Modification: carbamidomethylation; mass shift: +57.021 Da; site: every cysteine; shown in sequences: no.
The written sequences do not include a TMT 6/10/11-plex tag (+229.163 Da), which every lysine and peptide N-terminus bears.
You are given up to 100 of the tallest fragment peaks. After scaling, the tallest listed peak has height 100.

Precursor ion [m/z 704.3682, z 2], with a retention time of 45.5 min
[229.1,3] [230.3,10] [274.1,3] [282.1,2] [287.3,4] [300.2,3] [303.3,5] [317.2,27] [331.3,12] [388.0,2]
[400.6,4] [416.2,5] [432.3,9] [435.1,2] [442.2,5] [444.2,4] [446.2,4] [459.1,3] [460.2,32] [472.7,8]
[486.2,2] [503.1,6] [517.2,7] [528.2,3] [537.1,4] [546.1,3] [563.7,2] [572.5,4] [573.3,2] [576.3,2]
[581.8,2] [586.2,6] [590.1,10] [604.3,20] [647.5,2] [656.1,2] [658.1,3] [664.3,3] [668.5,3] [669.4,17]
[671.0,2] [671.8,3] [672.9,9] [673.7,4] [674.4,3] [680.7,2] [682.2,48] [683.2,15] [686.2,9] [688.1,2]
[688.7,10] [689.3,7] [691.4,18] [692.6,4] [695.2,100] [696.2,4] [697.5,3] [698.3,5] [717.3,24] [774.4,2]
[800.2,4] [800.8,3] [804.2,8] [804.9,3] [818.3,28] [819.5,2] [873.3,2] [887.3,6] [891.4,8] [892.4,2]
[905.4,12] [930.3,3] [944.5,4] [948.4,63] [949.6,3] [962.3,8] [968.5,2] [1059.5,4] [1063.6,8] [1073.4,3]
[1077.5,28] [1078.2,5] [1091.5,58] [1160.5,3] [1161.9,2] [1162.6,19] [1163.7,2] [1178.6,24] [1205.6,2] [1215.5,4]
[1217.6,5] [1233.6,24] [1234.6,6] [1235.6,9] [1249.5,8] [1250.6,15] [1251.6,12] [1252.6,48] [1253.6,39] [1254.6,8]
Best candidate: TEGSLTSGEAAR
How sure: confident
Mods: only the fixed ones
Elemental formula: C54[13C]4H99N16[15N]O23
Calculated mass: 1406.7204 Da
Backbone bonds with an ion: 11 of 11
Protein match: U4/U6.U5 tri-snRNP-associated protein 1 (PAPYR_5853, A0ABQ8UGU2)
Taxon: Paratrimastix pyriformis
Observed mass: 1406.722 Da
Order taken from the database: none
Assignments: 229.1 (y2-NH3), 300.2 (y3-NH3), 317.2 (y3), 331.3 (b1), 432.3 (a2), 442.2 (b2-H2O), 446.2 (y4), 460.2 (b2), 486.2 (y5-NH3), 503.1 (y5), 517.2 (b3), 576.3 (a4), 586.2 (b4-H2O), 590.1 (y6), 604.3 (b4), 689.3 (a5), 691.4 (y7), 695.2 (p-H2O++), 717.3 (b5), 818.3 (b6), 819.5 (b6 M+1), 891.4 (y9), 892.4 (y9 M+1), 905.4 (b7), 944.5 (b8-H2O), 948.4 (y10), 962.3 (b8), 1059.5 (y11-H2O), 1073.4 (b9-H2O), 1077.5 (y11), 1091.5 (b9), 1162.6 (b10), 1163.7 (b10 M+1), 1205.6 (a11), 1215.5 (b11-H2O), 1233.6 (b11), 1234.6 (b11 M+1)

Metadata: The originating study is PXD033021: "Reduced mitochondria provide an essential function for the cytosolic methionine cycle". Sample origin: Paratrimastix pyriformis. Conditions of this sample: material: cells; tmt channels: differential centrifugation subcellular fractions (LOPIT). Protein cleavage by trypsin. Instrument used: Orbitrap Fusion. Fragmentation used: CID. Fragment masses are of low resolution, good to about 0.5 m/z.